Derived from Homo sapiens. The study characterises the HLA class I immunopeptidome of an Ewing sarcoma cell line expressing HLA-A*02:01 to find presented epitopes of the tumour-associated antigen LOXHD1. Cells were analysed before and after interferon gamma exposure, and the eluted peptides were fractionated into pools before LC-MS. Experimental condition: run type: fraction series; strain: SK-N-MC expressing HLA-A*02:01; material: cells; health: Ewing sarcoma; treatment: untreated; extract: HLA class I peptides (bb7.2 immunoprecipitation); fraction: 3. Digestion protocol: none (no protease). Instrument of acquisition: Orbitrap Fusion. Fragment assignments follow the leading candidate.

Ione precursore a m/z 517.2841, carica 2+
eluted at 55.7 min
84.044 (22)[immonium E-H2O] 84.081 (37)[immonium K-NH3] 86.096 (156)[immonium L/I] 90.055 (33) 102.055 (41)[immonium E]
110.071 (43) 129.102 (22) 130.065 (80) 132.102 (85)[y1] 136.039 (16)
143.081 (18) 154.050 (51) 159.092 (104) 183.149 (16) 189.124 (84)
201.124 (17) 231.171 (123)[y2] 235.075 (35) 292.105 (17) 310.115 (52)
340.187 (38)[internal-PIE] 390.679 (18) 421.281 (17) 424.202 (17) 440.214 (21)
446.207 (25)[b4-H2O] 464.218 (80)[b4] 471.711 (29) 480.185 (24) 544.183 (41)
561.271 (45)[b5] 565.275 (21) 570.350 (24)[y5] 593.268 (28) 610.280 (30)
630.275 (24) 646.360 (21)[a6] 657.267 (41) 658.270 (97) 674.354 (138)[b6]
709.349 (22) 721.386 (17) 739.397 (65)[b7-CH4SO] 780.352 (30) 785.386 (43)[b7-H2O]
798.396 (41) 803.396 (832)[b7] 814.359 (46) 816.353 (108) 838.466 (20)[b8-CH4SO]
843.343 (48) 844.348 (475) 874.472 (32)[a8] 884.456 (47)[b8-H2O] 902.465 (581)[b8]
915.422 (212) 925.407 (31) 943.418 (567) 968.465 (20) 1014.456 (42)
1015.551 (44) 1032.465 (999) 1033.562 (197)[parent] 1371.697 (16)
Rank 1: KM(+15.99)STPIEVL (confidence 99%)
Error: +1.1 ppm | Bonds covered: 5 of 8 | Residues whose order the peaks leave open: K1-T4